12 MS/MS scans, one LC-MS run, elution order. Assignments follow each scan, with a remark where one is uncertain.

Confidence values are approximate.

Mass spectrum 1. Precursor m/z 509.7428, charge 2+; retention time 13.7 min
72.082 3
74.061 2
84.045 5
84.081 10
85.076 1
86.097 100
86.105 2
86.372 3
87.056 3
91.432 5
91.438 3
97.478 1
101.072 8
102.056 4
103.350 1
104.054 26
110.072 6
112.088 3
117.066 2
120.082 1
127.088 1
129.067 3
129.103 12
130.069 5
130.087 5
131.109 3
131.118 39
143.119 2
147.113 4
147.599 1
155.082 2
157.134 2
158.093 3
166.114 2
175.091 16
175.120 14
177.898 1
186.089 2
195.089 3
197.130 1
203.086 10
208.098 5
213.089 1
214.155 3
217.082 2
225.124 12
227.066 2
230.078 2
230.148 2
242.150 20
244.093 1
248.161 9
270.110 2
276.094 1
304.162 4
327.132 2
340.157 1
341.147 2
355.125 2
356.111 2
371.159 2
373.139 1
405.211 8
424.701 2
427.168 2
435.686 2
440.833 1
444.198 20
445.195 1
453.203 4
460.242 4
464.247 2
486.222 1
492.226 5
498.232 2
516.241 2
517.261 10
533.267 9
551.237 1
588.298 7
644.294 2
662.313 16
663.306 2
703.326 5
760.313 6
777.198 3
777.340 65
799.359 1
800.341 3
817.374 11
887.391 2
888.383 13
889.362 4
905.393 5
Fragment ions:
| m/z | ion |
|---|---|
| 175.12 | y1 +R |
| 304.16 | y2 +E |
| 405.21 | y3 +T |
| 533.27 | y4 +Q |
| 662.31 | y5 +E |
| 777.34 | y6 +N[+0.9840] |
| 905.39 | y7 +Q |
| 453.20 | y7 2+ |
| 242.15 | b2 +LQ |
| 486.22 | b4 +N[+0.9840]E |
| 158.09 | y1-NH3 |
| 516.24 | y4-NH3 |
| 760.31 | y6-NH3 |
| 887.39 | y7-H2O |
| 444.20 | y7-H2O 2+ |
| 225.12 | b2-NH3 |
| 214.16 | a2 |
| 244.09 | int QN[+0.9840] |
| 355.13 | int QN[+0.9840]E-H2O |
| 373.14 | int QN[+0.9840]E |
| 74.06 | immonium T |
| 84.05 | immonium E-H2O |
| 86.10 | immonium L/I |
| 101.07 | immonium Q |
| 102.06 | immonium E |
| 112.09 | immonium R-NH3 |
First choice: LQN[+0.9840]EQTER
Chance of being right: 0.99
Could also be: none

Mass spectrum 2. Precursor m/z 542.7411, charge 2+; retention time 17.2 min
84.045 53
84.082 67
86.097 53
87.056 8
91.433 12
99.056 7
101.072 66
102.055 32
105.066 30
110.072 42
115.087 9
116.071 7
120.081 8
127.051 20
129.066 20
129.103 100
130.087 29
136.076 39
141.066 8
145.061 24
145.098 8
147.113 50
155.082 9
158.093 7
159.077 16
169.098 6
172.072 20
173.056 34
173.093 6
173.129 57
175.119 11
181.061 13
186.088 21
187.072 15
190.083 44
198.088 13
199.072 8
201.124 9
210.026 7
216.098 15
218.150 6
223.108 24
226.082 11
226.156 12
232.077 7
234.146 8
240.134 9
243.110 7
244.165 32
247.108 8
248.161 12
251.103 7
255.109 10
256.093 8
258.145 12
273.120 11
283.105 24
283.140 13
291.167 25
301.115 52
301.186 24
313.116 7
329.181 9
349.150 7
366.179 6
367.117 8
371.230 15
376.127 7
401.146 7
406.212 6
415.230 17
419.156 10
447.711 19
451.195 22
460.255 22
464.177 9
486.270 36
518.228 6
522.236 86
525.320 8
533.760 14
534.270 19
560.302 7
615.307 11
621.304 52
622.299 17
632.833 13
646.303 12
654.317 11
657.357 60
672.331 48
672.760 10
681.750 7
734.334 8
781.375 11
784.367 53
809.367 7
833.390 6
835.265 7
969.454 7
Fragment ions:
| m/z | ion |
|---|---|
| 147.11 | y1 +K |
| 234.15 | y2 +S |
| 291.17 | y3 +G |
| 451.20 | y4 +C[+57.0215] |
| 522.24 | y5 +A |
| 621.30 | y6 +V |
| 784.37 | y7 +Y |
| 969.45 | y9 +GQ |
| 173.06 | b2 +N[+0.9840]G |
| 301.12 | b3 +Q |
| 464.18 | b4 +Y |
| 129.10 | y1-H2O |
| 130.09 | y1-NH3 |
| 447.71 | y8-H2O 2+ |
| 283.11 | b3-H2O |
| 145.06 | a2 |
| 273.12 | a3 |
| 349.15 | int GQY |
| 376.13 | int AC[+57.0215]GS |
| 84.05 | immonium Q-NH3 |
| 84.08 | immonium K-NH3 |
| 101.07 | immonium Q |
| 136.08 | immonium Y |
First choice: N[+0.9840]GQYVAC[+57.0215]GSK
Chance of being right: 0.99
Could also be: none

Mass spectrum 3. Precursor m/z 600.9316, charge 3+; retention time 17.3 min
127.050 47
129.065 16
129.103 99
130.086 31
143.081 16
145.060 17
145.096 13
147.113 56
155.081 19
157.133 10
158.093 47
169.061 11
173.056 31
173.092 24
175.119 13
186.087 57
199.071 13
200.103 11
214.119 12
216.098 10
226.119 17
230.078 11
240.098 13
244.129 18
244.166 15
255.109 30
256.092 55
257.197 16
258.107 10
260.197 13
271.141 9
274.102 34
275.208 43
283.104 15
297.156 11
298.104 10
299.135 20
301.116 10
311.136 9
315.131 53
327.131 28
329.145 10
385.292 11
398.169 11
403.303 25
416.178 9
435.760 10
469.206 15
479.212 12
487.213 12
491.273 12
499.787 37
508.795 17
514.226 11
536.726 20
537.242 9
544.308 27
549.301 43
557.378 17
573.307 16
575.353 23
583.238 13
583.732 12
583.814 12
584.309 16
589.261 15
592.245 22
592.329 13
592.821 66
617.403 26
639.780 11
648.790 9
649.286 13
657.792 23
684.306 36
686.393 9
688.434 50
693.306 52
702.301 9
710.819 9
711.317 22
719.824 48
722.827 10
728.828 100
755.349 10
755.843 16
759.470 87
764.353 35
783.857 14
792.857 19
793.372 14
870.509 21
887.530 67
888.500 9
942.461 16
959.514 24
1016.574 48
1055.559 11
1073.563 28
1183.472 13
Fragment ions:
| m/z | ion |
|---|---|
| 147.11 | y1 +K |
| 275.21 | y2 +K |
| 403.30 | y3 +K |
| 575.35 | y5 +GD |
| 479.21 | y8 2+ +D[+23.9581]NE |
| 536.73 | y9 2+ +D |
| 657.79 | y11 2+ +LE |
| 693.31 | y12 2+ +A |
| 728.83 | y13 2+ +A |
| 764.35 | y14 2+ +A |
| 173.06 | b2 +GD |
| 274.10 | b3 +T |
| 416.18 | b5 +AA |
| 487.21 | b6 +A |
| 129.10 | y1-H2O |
| 130.09 | y1-NH3 |
| 257.20 | y2-H2O |
| 385.29 | y3-H2O |
| 686.39 | y6-H2O |
| 1183.47 | y10-H2O |
| 592.25 | y10-H2O 2+ |
| 648.79 | y11-H2O 2+ |
| 649.29 | y11-NH3 2+ |
| 684.31 | y12-H2O 2+ |
| 719.82 | y13-H2O 2+ |
| 755.35 | y14-H2O 2+ |
| 755.84 | y14-NH3 2+ |
| 256.09 | b3-H2O |
| 327.13 | b4-H2O |
| 398.17 | b5-H2O |
| 469.21 | b6-H2O |
| 145.06 | a2 |
| 214.12 | int AAA |
| 226.12 | int TAA-H2O |
| 244.13 | int TAA |
| 283.10 | int NEG-H2O |
| 301.12 | int NEG |
First choice: GDTAAALEDDNEGDKKK, carrying an aluminium ion in place of three protons (+23.958 Da) at an undetermined site
Chance of being right: 0.90
Could also be: none

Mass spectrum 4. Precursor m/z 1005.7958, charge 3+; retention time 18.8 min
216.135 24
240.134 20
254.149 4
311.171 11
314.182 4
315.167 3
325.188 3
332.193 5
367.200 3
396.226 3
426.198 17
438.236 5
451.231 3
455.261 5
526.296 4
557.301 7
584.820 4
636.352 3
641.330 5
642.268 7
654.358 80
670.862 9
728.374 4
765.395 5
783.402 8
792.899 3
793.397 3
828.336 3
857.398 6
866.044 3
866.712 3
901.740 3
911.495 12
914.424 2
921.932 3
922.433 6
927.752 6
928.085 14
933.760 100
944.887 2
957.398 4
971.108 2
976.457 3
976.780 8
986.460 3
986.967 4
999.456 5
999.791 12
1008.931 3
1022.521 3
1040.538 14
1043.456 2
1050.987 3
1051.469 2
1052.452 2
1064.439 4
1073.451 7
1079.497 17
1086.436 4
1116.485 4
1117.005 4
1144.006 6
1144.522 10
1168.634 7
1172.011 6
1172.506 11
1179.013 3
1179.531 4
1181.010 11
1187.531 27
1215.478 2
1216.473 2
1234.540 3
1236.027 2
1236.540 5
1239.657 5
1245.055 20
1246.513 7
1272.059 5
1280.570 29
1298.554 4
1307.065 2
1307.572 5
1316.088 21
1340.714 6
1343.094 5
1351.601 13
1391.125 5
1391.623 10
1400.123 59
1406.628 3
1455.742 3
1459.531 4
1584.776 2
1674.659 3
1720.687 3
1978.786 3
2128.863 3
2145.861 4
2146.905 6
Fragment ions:
| m/z | ion |
|---|---|
| 332.19 | y3 +QGK |
| 557.30 | y5 +PQ |
| 654.36 | y6 +P |
| 783.40 | y7 +E |
| 911.50 | y8 +K |
| 1040.54 | y9 +E |
| 1168.63 | y10 +K |
| 584.82 | y10 2+ |
| 1239.66 | y11 +A |
| 1340.71 | y12 +T |
| 670.86 | y12 2+ |
| 1455.74 | y13 +D |
| 728.37 | y13 2+ |
| 1584.78 | y14 +E |
| 792.90 | y14 2+ |
| 921.93 | y16 2+ +EE |
| 986.46 | y17 2+ +E |
| 1050.99 | y18 2+ +E |
| 1079.50 | y19 2+ +G |
| 1144.01 | y20 2+ +E |
| 1187.53 | y21 2+ +S |
| 1245.06 | y22 2+ +D |
| 1280.57 | y23 2+ +A |
| 1316.09 | y24 2+ +A |
| 1351.60 | y25 2+ +A |
| 1400.12 | y26 2+ +P |
| 976.46 | y27 3+ +K |
| 216.14 | b2 +SK |
| 455.26 | b5 +PAA |
| 526.30 | b6 +A |
| 641.33 | b7 +D |
| 857.40 | b9 +SE |
| 914.42 | b10 +G |
| 1043.46 | b11 +E |
| 1172.51 | b12 +E |
| 1674.66 | b16 |
| 1052.45 | b20 2+ |
| 1116.49 | b21 2+ +K |
| 1181.01 | b22 2+ +E |
| 314.18 | y3-H2O |
| 315.17 | y3-NH3 |
| 765.40 | y7-H2O |
| 1022.52 | y9-H2O |
| 1179.01 | y21-NH3 2+ |
| 1236.03 | y22-H2O 2+ |
| 1236.54 | y22-NH3 2+ |
| 1272.06 | y23-NH3 2+ |
| 1307.07 | y24-H2O 2+ |
| 1307.57 | y24-NH3 2+ |
| 1343.09 | y25-NH3 2+ |
| 1391.13 | y26-H2O 2+ |
| 1391.62 | y26-NH3 2+ |
| 367.20 | b4-NH3 |
| 438.24 | b5-NH3 |
| 642.27 | b13-H2O 2+ |
| 1172.01 | b22-H2O 2+ |
| 999.46 | p-H2O 3+ |
| 999.79 | p-NH3 3+ |
| 240.13 | int PAA |
| 311.17 | int PAAA |
| 426.20 | int PAAAD |
| 451.23 | int PPQQ |
| 793.40 | y14 2+ M+1 |
| 922.43 | y16 2+ M+1 |
| 986.97 | y17 2+ M+1 |
First choice: SKPAAADSEGEEEEEDTAKEKEPPQQGK selected as M+1
Chance of being right: 0.99
Could also be: none

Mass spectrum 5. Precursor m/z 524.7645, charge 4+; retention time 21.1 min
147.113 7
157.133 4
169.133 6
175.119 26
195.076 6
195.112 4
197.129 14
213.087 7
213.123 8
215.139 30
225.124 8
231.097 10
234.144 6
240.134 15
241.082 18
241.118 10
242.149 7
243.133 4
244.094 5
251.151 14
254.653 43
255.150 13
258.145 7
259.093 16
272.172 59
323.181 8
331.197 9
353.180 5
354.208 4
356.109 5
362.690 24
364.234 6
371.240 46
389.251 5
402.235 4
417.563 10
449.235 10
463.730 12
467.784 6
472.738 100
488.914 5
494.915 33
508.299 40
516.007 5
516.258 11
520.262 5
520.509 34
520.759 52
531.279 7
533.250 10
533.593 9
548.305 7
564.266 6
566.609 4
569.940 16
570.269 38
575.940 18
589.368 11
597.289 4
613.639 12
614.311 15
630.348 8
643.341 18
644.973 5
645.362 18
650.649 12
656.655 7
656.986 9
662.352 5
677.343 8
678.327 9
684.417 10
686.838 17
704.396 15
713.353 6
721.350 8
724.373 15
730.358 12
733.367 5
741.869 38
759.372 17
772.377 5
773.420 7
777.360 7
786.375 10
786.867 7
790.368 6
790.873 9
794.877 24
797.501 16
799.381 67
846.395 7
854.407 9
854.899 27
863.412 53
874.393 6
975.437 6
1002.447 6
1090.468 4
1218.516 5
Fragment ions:
| m/z | ion |
|---|---|
| 175.12 | y1 +R |
| 272.17 | y2 +P |
| 371.24 | y3 +V |
| 508.30 | y4 +H |
| 254.65 | y4 2+ |
| 724.37 | y6 +SE |
| 362.69 | y6 2+ |
| 713.35 | y12 2+ |
| 741.87 | y13 2+ +G |
| 494.92 | y13 3+ |
| 799.38 | y14 2+ +N[+0.9840] |
| 613.64 | y16 3+ +IQ |
| 656.66 | y17 3+ +E |
| 258.15 | b2 +KE |
| 614.31 | b5 +IQN[+0.9840] |
| 772.38 | b7 +GT |
| 686.84 | b12 2+ |
| 730.36 | b13 2+ +S |
| 794.88 | b14 2+ +E |
| 863.41 | b15 2+ +H |
| 575.94 | b15 3+ |
| 790.37 | y14-H2O 2+ |
| 790.87 | y14-NH3 2+ |
| 240.13 | b2-H2O |
| 241.12 | b2-NH3 |
| 597.29 | b5-NH3 |
| 678.33 | b12-NH3 2+ |
| 721.35 | b13-H2O 2+ |
| 854.41 | b15-H2O 2+ |
| 854.90 | b15-NH3 2+ |
| 520.26 | p-H2O 4+ |
| 520.51 | p-NH3 4+ |
| 169.13 | int VP-CO |
| 197.13 | int VP |
| 215.14 | int TL |
| 225.12 | int EI-H2O |
| 242.15 | int IQ |
| 243.13 | int EI |
| 244.09 | int QN[+0.9840] |
| 520.76 | p-NH3 4+ M+1 |
| 656.99 | y17 3+ M+1 |
First choice: KEIQN[+0.9840]GTLRESDSEHVPR
Chance of being right: 0.99
Could also be: none

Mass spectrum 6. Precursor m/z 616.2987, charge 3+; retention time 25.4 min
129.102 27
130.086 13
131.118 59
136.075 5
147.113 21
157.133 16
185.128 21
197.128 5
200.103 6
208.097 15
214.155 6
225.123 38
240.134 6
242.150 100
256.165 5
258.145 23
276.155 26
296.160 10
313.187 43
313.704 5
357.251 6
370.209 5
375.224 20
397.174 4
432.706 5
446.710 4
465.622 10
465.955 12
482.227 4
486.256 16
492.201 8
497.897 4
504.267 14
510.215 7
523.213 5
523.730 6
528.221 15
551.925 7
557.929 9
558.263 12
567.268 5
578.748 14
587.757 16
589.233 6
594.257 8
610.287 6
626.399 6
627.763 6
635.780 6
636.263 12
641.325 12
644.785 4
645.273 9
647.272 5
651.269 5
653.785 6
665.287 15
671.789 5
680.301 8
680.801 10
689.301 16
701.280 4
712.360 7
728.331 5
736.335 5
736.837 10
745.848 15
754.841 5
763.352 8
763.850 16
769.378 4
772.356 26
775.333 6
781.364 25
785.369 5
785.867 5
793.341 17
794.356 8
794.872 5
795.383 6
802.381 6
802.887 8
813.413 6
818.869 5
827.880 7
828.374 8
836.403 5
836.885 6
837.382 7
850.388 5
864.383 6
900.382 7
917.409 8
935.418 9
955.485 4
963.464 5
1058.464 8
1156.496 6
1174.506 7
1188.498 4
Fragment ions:
| m/z | ion |
|---|---|
| 147.11 | y1 +K |
| 276.16 | y2 +E |
| 375.22 | y3 +V |
| 504.27 | y4 +E |
| 641.33 | y5 +H |
| 712.36 | y6 +A |
| 813.41 | y7 +T |
| 955.49 | y9 +AA |
| 242.15 | b2 +LQ |
| 313.19 | b3 +A |
| 736.84 | b14 2+ |
| 129.10 | y1-H2O |
| 130.09 | y1-NH3 |
| 258.15 | y2-H2O |
| 486.26 | y4-H2O |
| 225.12 | b2-NH3 |
| 296.16 | b3-NH3 |
| 728.33 | b14-NH3 2+ |
| 214.16 | a2 |
| 256.17 | int ALA |
| 370.21 | int ALAN |
First choice: LQALANEQAATAHEVEK plus an aluminium ion in place of three protons (+23.958 Da), site not determined
Chance of being right: 0.90
Could also be: none

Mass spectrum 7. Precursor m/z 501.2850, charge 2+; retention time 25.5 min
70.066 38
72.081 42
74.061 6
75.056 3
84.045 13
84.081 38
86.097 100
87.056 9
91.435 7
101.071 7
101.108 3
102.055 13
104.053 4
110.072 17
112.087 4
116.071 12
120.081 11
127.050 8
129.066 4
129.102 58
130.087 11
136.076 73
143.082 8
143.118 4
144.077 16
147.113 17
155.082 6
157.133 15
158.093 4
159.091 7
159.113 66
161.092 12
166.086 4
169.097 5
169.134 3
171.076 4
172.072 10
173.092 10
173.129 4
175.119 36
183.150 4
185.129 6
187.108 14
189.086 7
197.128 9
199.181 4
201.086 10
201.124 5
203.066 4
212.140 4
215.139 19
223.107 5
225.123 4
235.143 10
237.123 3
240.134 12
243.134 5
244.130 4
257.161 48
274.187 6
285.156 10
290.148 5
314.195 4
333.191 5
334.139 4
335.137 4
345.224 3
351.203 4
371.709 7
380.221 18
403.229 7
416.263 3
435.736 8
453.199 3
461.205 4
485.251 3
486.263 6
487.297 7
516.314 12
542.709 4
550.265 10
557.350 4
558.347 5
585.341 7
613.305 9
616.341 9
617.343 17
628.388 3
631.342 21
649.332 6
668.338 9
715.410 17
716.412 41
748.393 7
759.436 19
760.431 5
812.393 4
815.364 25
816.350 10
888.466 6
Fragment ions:
| m/z | ion |
|---|---|
| 175.12 | y1 +R |
| 290.15 | y2 +D |
| 403.23 | y3 +I |
| 516.31 | y4 +L |
| 631.34 | y5 +D |
| 759.44 | y6 +K |
| 380.22 | y6 2+ |
| 243.13 | b2 +LE |
| 158.09 | y1-NH3 |
| 371.71 | y6-NH3 2+ |
| 435.74 | y7-H2O 2+ |
| 225.12 | b2-H2O |
| 215.14 | a2 |
| 84.05 | immonium E-H2O |
| 84.08 | immonium K-NH3 |
| 86.10 | immonium L/I |
| 101.11 | immonium K |
| 102.06 | immonium E |
| 112.09 | immonium R-NH3 |
First choice: LEKDLIDR
Chance of being right: 0.95
Could also be: none

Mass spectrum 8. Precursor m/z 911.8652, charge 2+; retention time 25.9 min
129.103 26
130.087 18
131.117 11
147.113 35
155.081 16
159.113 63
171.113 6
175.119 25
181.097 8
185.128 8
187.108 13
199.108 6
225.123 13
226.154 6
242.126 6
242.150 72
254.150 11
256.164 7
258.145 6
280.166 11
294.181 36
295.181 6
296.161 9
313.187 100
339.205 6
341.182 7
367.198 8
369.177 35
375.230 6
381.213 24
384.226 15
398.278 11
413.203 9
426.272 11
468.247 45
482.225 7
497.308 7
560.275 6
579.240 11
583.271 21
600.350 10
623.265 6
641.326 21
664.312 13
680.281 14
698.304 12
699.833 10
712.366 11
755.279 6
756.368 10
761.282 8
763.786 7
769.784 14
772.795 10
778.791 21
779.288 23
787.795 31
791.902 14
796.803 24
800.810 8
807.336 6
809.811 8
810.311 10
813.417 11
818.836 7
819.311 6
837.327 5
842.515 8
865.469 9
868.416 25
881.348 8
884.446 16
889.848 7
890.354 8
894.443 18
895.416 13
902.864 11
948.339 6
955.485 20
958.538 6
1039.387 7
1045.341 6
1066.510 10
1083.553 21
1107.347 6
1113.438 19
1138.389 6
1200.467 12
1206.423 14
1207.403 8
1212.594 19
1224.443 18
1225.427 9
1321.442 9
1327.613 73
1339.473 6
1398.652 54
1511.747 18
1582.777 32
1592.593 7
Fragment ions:
| m/z | ion |
|---|---|
| 147.11 | y1 +K |
| 294.18 | y2 +F |
| 381.21 | y3 +S |
| 468.25 | y4 +S |
| 583.27 | y5 +D |
| 698.30 | y6 +D |
| 1113.44 | y10 |
| 1200.47 | y11 +S |
| 1339.47 | y12 +D[+23.9581] |
| 187.11 | b2 +SV |
| 623.27 | b6 |
| 881.35 | b9 +SGN |
| 129.10 | y1-H2O |
| 130.09 | y1-NH3 |
| 680.28 | y6-H2O |
| 1039.39 | y9-NH3 |
| 1321.44 | y12-H2O |
| 761.28 | y14-H2O 2+ |
| 809.81 | y15-H2O 2+ |
| 810.31 | y15-NH3 2+ |
| 367.20 | b4-H2O |
| 159.11 | a2 |
| 256.16 | a3 |
| 902.86 | p-H2O 2+ |
First choice: SVPTVDSGNEDDDSSFK and an aluminium ion in place of three protons (+23.958 Da), position not fixed by the fragments
Chance of being right: 0.90
Could also be: none

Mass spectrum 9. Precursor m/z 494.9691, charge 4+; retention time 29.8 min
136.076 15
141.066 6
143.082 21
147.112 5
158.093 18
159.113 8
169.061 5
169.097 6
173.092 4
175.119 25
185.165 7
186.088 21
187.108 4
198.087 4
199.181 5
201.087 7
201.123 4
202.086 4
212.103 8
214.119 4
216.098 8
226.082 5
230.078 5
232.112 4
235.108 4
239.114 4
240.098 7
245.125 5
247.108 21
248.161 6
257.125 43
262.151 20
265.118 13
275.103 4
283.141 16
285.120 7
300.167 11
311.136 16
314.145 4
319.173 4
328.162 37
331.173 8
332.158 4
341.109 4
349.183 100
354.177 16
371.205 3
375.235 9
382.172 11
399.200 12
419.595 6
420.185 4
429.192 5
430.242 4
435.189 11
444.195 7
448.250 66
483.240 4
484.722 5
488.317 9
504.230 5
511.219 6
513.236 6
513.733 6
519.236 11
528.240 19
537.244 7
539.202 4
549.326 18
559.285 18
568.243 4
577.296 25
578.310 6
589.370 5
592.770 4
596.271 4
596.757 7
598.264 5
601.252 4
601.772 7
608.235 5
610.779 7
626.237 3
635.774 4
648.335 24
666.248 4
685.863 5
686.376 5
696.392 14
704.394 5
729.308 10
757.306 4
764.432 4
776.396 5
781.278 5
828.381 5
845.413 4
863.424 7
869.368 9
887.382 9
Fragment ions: no assignments
First choice: unidentified

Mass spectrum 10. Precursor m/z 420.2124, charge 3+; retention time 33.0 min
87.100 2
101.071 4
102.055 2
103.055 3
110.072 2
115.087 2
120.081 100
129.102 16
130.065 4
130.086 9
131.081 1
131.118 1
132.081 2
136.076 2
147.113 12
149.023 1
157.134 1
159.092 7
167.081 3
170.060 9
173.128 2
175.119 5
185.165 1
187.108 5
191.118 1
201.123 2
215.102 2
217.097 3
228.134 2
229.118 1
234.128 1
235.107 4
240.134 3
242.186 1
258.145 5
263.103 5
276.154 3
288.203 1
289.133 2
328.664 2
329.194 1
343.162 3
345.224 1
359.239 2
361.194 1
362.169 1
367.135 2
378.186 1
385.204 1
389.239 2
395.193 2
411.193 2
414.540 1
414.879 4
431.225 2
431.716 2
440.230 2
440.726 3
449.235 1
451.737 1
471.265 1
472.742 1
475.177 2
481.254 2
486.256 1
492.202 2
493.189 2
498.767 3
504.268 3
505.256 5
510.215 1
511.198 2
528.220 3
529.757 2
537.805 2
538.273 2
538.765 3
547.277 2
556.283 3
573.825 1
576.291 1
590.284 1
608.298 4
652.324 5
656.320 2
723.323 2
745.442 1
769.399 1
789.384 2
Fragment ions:
| m/z | ion |
|---|---|
| 147.11 | y1 +K |
| 276.15 | y2 +E |
| 389.24 | y3 +L |
| 528.22 | y4 +D[+23.9581] |
| 656.32 | y5 +K |
| 328.66 | y5 2+ |
| 769.40 | y6 +L |
| 385.20 | y6 2+ |
| 449.24 | y7 2+ +Q |
| 498.77 | y8 2+ +V |
| 556.28 | y9 2+ +D |
| 263.10 | b2 +FD |
| 362.17 | b3 +V |
| 129.10 | y1-H2O |
| 130.09 | y1-NH3 |
| 258.15 | y2-H2O |
| 510.22 | y4-H2O |
| 511.20 | y4-NH3 |
| 440.23 | y7-H2O 2+ |
| 440.73 | y7-NH3 2+ |
| 547.28 | y9-H2O 2+ |
| 235.11 | a2 |
| 414.54 | p-NH3 3+ |
| 187.11 | int DV-CO |
| 215.10 | int DV |
| 228.13 | int VQ |
| 242.19 | int LK |
| 343.16 | int DVQ |
| 101.07 | immonium Q |
| 102.06 | immonium E |
| 120.08 | immonium F |
First choice: FDVQLKDLEK, carrying an aluminium ion in place of three protons (+23.958 Da) at an undetermined site
Chance of being right: 0.90
Could also be: none

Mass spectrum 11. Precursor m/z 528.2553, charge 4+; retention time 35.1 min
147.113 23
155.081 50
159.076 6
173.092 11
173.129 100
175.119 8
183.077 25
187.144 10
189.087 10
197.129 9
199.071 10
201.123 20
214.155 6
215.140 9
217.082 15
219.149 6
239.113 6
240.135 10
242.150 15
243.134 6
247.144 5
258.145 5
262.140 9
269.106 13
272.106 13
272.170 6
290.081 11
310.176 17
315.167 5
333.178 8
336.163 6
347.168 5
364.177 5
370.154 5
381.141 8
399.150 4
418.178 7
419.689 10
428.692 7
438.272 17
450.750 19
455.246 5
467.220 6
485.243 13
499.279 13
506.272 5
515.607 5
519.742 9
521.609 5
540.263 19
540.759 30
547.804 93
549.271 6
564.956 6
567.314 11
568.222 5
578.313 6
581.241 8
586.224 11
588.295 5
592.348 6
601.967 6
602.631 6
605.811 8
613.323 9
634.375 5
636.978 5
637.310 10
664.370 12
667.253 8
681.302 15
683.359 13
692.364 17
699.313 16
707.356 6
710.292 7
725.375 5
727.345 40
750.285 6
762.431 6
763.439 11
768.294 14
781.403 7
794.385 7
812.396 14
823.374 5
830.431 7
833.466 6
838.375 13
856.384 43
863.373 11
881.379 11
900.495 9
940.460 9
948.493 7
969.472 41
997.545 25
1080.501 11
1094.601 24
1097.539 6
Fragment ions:
| m/z | ion |
|---|---|
| 147.11 | y1 +K |
| 310.18 | y2 +Y |
| 438.27 | y3 +K |
| 567.31 | y4 +E |
| 727.35 | y5 +C[+57.0215] |
| 364.18 | y5 2+ |
| 856.38 | y6 +E |
| 428.69 | y6 2+ |
| 969.47 | y7 +L |
| 485.24 | y7 2+ |
| 1097.54 | y8 +Q |
| 549.27 | y8 2+ |
| 605.81 | y9 2+ +L |
| 781.40 | y12 2+ +HTL |
| 564.96 | y13 3+ +M |
| 636.98 | y15 3+ +SE |
| 838.38 | y6-H2O |
| 419.69 | y6-H2O 2+ |
| 1080.50 | y8-NH3 |
| 540.26 | y8-H2O 2+ |
| 540.76 | y8-NH3 2+ |
| 183.08 | b2-H2O |
| 399.15 | b4-H2O |
| 667.25 | b6-H2O |
| 768.29 | b7-H2O |
| 881.38 | b8-H2O |
| 173.09 | a2 |
| 370.15 | int MHT |
| 418.18 | int C[+57.0215]EK |
| 581.24 | int C[+57.0215]EKY |
| 637.31 | y15 3+ M+1 |
First choice: EASEMHTLLQLEC[+57.0215]EKYK selected as M+1
Chance of being right: 0.99
Could also be: none

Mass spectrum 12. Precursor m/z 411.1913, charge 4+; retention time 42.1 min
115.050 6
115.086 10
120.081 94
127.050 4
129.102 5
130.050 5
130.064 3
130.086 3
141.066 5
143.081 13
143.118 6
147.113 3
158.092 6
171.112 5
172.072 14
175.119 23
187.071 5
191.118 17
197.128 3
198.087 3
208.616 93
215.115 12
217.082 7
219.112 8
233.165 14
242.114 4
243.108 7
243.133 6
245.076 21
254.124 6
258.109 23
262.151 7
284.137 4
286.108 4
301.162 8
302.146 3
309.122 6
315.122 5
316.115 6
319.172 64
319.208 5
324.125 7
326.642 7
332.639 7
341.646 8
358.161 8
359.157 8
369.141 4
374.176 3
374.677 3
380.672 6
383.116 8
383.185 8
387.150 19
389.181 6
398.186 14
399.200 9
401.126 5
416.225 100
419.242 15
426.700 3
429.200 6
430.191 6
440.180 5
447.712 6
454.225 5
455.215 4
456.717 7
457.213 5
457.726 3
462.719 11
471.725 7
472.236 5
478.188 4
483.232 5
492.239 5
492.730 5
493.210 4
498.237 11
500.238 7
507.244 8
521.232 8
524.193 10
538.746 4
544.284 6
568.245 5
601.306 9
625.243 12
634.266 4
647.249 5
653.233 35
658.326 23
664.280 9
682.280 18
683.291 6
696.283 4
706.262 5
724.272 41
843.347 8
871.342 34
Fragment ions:
| m/z | ion |
|---|---|
| 175.12 | y1 +R |
| 262.15 | y2 +S |
| 319.17 | y3 +G |
| 416.23 | y4 +P |
| 208.62 | y4 2+ |
| 544.28 | y6 +GA |
| 601.31 | y7 +G |
| 658.33 | y8 +G |
| 143.08 | b2 +AA |
| 258.11 | b3 +D |
| 387.15 | b4 +E |
| 500.24 | b5 +L |
| 653.23 | b6 +E[+23.9581] |
| 724.27 | b7 +A |
| 871.34 | b8 +F |
| 158.09 | y1-NH3 |
| 301.16 | y3-H2O |
| 302.15 | y3-NH3 |
| 399.20 | y4-NH3 |
| 369.14 | b4-H2O |
| 706.26 | b7-H2O |
| 115.09 | a2 |
| 359.16 | a4 |
| 625.24 | a6 |
| 696.28 | a7 |
| 843.35 | a8 |
| 115.05 | int GG |
| 143.12 | int LG-CO |
| 171.11 | int LG |
| 172.07 | int GGG |
| 187.07 | int AD |
| 191.12 | int AF-CO |
| 217.08 | int DE-CO |
| 219.11 | int AF |
| 242.11 | int PGS |
| 243.11 | int GGGA |
| 243.13 | int EL |
| 245.08 | int DE |
| 316.12 | int ADE |
| 358.16 | int DEL |
| 429.20 | int ADEL |
| 120.08 | immonium F |
First choice: AADELEAFLGGGAPGSR plus an aluminium ion in place of three protons (+23.958 Da), site not determined
Chance of being right: 0.90
Could also be: none

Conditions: Sample source (organism): Mus musculus. Proximity labelling study identifying proteins near mitofusin 2: biotinylated proteins from mouse B16F10 melanoma cells stably expressing TurboID-MFN2 were enriched on streptavidin beads and analysed by proteomics. Streptavidin bead pull-down of biotinylated proteins from TurboID-MFN2 expressing cells; LC-MS/MS on Q Exactive. Recorded for this sample: strain: B16F10; material: cells; genotype: stable expression of TurboID-MFN2; extract: streptavidin pull-down of biotinylated proteins. The sample was digested using trypsin. Setup: Q Exactive, HCD.